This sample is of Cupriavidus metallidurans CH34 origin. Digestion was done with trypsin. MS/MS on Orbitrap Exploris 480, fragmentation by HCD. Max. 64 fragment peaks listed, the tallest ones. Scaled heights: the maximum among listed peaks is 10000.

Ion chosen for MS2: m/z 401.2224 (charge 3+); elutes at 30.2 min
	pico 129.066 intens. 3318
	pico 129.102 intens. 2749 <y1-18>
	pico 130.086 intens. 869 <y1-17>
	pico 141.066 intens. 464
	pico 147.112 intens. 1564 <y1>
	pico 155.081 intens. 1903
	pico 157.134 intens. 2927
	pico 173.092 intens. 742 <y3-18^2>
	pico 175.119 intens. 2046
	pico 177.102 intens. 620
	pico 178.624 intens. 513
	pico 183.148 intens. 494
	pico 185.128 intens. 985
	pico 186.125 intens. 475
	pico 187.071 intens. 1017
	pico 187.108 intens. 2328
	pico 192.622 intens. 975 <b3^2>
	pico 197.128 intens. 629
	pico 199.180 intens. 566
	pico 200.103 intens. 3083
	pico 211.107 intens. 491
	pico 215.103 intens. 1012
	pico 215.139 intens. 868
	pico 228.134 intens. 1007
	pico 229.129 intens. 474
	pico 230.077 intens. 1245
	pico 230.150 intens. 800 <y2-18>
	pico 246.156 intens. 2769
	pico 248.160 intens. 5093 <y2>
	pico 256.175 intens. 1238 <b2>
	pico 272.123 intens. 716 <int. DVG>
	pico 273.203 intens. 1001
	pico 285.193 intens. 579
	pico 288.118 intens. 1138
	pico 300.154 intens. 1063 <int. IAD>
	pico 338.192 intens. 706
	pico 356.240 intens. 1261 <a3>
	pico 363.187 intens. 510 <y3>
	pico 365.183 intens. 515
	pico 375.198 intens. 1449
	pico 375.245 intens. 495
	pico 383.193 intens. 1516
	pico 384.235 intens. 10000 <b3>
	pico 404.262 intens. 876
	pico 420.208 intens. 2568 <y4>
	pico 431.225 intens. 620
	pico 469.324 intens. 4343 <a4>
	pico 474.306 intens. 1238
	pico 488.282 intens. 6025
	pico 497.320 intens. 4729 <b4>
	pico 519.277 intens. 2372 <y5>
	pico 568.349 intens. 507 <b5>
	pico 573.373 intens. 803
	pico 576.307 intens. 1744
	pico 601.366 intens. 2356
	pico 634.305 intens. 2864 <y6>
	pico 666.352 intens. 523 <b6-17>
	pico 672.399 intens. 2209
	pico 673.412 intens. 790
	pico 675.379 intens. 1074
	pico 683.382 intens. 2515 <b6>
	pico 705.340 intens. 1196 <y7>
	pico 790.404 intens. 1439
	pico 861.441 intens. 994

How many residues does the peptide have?
It contains 11 residues.

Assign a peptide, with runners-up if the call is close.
{"RVQIADVGDTK": "confident, 99%"}

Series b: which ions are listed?
b2, b3, b4, b5 and b6.

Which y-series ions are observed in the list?
y1, y2, y3, y4, y5, y6 and y7.

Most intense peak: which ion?
m/z 384.235: b3, the first 3 residues (RVQ), charge 1+.

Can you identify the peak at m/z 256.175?
m/z 256.175 corresponds to b2, i.e. the first 2 residues (RV), charge 1+.